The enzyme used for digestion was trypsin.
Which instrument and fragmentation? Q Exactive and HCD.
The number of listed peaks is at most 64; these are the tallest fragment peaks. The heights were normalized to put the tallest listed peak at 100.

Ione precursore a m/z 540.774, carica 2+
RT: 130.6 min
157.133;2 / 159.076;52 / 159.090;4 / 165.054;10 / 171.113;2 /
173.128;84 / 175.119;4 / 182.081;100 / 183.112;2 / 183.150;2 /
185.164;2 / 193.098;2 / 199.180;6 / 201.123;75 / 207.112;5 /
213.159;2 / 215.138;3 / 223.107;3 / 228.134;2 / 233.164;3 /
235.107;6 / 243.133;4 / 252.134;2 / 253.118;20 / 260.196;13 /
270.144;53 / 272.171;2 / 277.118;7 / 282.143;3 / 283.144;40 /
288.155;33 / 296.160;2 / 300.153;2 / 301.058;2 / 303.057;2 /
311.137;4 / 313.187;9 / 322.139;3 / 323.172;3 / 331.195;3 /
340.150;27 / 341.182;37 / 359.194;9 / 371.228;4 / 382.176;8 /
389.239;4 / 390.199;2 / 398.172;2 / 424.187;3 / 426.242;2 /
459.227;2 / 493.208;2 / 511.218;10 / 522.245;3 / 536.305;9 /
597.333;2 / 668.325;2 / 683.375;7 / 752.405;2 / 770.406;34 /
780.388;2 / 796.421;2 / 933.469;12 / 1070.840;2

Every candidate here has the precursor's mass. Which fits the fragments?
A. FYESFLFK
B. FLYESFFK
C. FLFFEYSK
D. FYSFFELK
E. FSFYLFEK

Select D (FYSFFELK).

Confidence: very high
Peak assignments:
260.196: y2
389.239: y3
536.305: y4
683.375: y5
770.406: y6
933.469: y7
311.137: b2
398.172: b3
371.228: y3-H2O
283.144: a2